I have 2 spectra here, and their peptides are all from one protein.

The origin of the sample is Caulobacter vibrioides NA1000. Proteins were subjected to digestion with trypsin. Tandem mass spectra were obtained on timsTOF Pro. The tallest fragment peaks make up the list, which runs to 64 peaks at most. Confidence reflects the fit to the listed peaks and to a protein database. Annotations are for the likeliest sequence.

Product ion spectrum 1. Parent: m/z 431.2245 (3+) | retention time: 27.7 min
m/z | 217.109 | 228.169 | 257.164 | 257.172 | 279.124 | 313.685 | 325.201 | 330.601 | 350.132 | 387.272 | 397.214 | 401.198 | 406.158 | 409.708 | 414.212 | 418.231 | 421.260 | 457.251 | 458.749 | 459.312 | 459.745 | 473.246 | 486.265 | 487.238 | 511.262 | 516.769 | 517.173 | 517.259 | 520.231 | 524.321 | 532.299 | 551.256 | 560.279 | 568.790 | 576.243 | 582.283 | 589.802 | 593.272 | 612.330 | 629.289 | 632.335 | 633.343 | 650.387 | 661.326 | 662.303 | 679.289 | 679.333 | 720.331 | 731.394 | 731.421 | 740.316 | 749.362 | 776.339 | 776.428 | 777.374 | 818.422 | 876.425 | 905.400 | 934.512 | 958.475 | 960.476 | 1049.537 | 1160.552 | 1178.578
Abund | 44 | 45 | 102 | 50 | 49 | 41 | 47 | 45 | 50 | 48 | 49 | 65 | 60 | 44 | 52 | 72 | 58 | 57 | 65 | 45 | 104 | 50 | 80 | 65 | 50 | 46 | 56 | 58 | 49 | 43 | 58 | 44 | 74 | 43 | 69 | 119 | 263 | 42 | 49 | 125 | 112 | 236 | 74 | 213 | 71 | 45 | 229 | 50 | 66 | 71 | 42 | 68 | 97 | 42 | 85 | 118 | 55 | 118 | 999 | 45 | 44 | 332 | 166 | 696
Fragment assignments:
421.260 → y3
679.333 → y5
418.231 → y6^2+
934.512 → y7
1049.537 → y8
1178.578 → y9
589.802 → y9^2+
257.164 → y2-NH3
661.326 → y5-H2O
662.303 → y5-NH3
818.422 → y6-NH3
409.708 → y6-NH3^2+
458.749 → y7-H2O^2+
1160.552 → y9-H2O
406.158 → internal EEF
ID: IEDVREEFVR
Confidence: very high, 98%

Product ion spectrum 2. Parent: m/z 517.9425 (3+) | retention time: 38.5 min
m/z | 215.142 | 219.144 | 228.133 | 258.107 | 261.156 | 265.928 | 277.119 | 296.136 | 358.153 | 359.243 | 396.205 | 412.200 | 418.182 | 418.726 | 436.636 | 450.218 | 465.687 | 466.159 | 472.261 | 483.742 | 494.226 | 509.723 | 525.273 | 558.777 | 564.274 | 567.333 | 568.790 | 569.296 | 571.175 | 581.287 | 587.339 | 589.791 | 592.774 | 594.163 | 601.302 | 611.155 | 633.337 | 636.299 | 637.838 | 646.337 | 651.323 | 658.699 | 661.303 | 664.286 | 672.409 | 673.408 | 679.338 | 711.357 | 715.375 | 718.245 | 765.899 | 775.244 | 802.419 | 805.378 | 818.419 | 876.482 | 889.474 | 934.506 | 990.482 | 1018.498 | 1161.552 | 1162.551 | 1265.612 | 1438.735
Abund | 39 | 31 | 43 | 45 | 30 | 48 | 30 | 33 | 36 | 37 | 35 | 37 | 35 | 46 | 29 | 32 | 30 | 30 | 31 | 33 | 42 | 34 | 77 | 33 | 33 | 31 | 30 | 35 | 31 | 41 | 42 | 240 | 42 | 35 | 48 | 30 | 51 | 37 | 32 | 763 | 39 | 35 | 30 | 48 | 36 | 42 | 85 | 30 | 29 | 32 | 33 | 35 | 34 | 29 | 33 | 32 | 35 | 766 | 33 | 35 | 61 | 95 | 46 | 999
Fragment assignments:
679.338 → y5
934.506 → y7
525.273 → y8^2+
589.791 → y9^2+
646.337 → y10^2+
1438.735 → y11
261.156 → b2
818.419 → y6-NH3
1161.552 → y9-NH3
581.287 → y9-NH3^2+
711.357 → y11-NH3^2+
277.119 → internal EF
ID: IFIEDVREEFVR
Confidence: very high, 99%

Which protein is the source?
Argininosuccinate synthase (argG, B8GXL9).

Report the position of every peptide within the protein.
IFIEDVREEFVR (64-75), IEDVREEFVR (66-75).

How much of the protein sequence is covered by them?
3% of the protein: 12 of 408 residues.